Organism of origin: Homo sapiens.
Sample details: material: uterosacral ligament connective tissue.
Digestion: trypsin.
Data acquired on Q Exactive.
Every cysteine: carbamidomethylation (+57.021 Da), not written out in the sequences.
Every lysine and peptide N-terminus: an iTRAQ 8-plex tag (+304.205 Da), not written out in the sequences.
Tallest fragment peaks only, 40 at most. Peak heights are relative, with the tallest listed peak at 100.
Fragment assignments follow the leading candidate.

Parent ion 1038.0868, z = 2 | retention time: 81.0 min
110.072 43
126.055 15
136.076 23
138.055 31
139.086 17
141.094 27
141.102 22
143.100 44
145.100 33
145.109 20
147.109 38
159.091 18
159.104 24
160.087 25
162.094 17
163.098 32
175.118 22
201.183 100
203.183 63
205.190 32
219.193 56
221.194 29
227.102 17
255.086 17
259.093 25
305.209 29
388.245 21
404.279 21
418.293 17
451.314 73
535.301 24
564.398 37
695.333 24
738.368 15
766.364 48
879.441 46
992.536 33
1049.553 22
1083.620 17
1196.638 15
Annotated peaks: 451.314 y1, 564.398 y2, 1083.620 y7, 535.301 b2, 695.333 b3, 766.364 b4, 879.441 b5, 992.536 b6, 1049.553 b7, 1196.638 b8, 738.368 a4, 305.209 whole tag
Likeliest peptide: TECALLGFVTDLK (0.99)
Chemical formula: C79[13C]14H155N21[15N]2O27S
Calculated monoisotopic mass: 2074.1594 Da
Explained intensity: 31%
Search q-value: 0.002
From protein: Plasma membrane calcium-transporting ATPase 4 (ATP2B4, P23634)
Location: 535-547
Species: Homo sapiens
Observed mass: 2074.159 Da